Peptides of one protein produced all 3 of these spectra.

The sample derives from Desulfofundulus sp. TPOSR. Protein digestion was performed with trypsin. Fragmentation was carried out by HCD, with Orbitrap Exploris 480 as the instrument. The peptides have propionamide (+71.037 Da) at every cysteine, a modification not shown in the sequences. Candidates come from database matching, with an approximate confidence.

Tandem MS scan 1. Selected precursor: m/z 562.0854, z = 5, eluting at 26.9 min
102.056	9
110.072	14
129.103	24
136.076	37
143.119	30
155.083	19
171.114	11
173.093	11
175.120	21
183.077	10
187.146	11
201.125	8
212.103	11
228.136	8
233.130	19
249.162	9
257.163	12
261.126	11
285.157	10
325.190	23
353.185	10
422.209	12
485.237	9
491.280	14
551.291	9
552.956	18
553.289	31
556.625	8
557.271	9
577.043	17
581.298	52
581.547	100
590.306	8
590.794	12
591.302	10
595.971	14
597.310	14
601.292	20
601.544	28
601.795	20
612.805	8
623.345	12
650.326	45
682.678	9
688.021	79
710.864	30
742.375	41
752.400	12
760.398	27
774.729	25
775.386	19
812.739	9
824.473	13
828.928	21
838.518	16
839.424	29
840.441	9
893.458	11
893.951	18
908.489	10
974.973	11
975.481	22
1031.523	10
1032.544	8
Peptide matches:
#1 EAGLNPYLYEHVNIREHSSWVHR [99%]
Interpreted peaks: a1 at 102.056, imm(H) at 110.072, imm(Y) at 136.076, int(GL-CO) at 143.119, int(GL) at 171.114, a2 at 173.093, y1 at 175.120, b2-H2O at 183.077, int(NP) at 212.103, int(LN) at 228.136, int(PY-CO) at 233.130, int(PY) at 261.126, int(GLN) at 285.157, int(LNP) at 325.190, b4-H2O at 353.185, b5 at 485.237, y13^3+ at 552.956, y13^3+ 13C at 553.289, y14^3+ at 595.971, y9^2+ at 597.310, y15^3+ at 650.326, y16^3+ at 688.021, y11^2+ at 710.864, y17^3+ at 742.375, y12^2+ at 760.398, y18^3+ at 774.729, y19^3+ at 812.739, y13^2+ at 828.928, b8-H2O at 840.441, y14^2+ at 893.458, y15^2+ at 974.973, y15^2+ 13C at 975.481, y16^2+ at 1031.523

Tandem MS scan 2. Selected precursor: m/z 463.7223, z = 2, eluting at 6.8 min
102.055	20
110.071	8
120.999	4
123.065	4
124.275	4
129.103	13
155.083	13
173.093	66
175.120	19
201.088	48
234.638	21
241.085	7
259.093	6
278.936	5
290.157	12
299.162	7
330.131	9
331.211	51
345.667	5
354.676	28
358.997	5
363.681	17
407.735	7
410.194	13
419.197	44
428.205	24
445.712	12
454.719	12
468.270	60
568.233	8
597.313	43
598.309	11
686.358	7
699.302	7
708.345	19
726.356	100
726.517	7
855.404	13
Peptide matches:
#1 AEEEHGVR [99%]
Interpreted peaks: imm(E) at 102.055, imm(H) at 110.071, a2 at 173.093, y1 at 175.120, b2 at 201.088, y4^2+ at 234.638, int(EE-H2O) at 241.085, int(EE) at 259.093, y5-H2O^2+ at 290.157, y5^2+ at 299.162, b3 at 330.131, y3 at 331.211, y6-H2O^2+ at 354.676, y6^2+ at 363.681, y7-H2O^2+ at 419.197, y7^2+ at 428.205, parent-H2O^2+ at 454.719, y4 at 468.270, y5 at 597.313, y6-H2O at 708.345, y6 at 726.356, y7 at 855.404

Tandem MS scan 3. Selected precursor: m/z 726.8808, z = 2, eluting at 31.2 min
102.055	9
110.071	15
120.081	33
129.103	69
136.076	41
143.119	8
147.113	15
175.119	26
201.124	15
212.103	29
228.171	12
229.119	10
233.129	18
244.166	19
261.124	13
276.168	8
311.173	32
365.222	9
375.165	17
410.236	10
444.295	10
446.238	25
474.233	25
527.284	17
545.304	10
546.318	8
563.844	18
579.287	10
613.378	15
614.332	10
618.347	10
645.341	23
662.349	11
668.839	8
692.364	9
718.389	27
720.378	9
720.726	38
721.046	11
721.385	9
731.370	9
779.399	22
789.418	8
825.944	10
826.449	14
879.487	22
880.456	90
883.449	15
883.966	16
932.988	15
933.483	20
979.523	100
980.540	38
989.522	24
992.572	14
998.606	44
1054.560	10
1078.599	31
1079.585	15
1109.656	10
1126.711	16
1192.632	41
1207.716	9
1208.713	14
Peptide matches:
#1 YPNVVTSIQFER [99%]
Interpreted peaks: imm(E) at 102.055, imm(F) at 120.081, imm(Y) at 136.076, y1 at 175.119, a2 at 233.129, b2 at 261.124, int(PNV) at 311.173, b3 at 375.165, a4 at 446.238, b4 at 474.233, y4 at 579.287, y11^2+ at 645.341, y5 at 692.364, y6 at 779.399, y7 at 880.456, y8 at 979.523, y9 at 1078.599, y10 at 1192.632

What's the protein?
NADPH-dependent glutamate synthase beta chain (SAMN02745219_00786, A0A1M6CWT1, Desulfofundulus thermosubterraneus).

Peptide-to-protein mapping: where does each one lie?
YPNVVTSIQFER (682-693), AEEEHGVR (781-788), EAGLNPYLYEHVNIREHSSWVHR (1004-1026).

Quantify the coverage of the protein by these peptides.
The sequence coverage is 43 of 1176 residues, equal to 4%.